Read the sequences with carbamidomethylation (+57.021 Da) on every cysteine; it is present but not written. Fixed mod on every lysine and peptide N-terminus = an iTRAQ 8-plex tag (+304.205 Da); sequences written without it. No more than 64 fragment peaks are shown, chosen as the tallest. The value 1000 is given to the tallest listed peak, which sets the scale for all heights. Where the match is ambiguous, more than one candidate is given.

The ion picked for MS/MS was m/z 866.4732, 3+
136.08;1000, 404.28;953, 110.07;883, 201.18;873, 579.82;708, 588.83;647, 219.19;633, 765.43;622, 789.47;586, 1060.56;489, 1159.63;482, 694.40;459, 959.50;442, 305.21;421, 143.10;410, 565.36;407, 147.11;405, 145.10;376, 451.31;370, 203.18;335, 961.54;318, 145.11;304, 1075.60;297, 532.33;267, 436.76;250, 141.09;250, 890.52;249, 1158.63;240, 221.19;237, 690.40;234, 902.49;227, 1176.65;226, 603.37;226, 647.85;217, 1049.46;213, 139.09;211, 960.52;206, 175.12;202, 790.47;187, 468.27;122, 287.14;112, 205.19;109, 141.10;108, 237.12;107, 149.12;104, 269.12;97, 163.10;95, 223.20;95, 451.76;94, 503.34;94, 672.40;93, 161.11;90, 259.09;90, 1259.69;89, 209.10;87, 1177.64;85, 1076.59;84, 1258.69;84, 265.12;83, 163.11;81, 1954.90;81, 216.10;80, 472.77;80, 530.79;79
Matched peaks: {"y(1)": 451.31, "y(2)": 565.36, "y(3)": 694.40, "y(4)": 765.43, "y(5)": 902.49, "y(5)^2": 451.76, "y(6)": 959.50, "y(7)": 1060.56, "y(7)^2": 530.79, "y(8)": 1159.63, "y(9)": 1258.69, "b(1)": 404.28, "b(2)": 532.33, "b(3)": 603.37, "b(4)": 690.40, "b(5)": 789.47, "b(6)": 890.52, "b(7)": 961.54, "b(8)": 1075.60, "b(9)": 1176.65, "b(4)-H2O": 672.40, "b(9)-H2O": 1158.63, "int. HA": 209.10, "int. NT": 216.10, "int. TY-CO": 237.12, "int. TY": 265.12, "int. QAS-H2O": 269.12, "int. QAS": 287.14, "immonium H": 110.07, "immonium Y": 136.08, "whole tag": 305.21, "y(9) 13C": 1259.69}
Leading candidate: VQASVTANTYVVTGHAENK
Confidence in the match: confident, 99%
Modifications: only the fixed ones
Elemental formula: C99[13C]14H185N31[15N]2O36
Error: -3.6 ppm
Bond coverage: 18 of 18
Observed mass: 2596.398 Da
Residues whose order the peaks leave open: none

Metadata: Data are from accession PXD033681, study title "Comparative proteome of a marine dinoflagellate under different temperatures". Source species: Prorocentrum donghaiense. Sample details: material: cells; medium: K medium in filtered seawater (30 psu); itraq mix: 19, 22, 25 and 28 °C, two biological replicates each. Protein digestion was performed with trypsin. Spectra were recorded on Q Exactive using HCD fragmentation.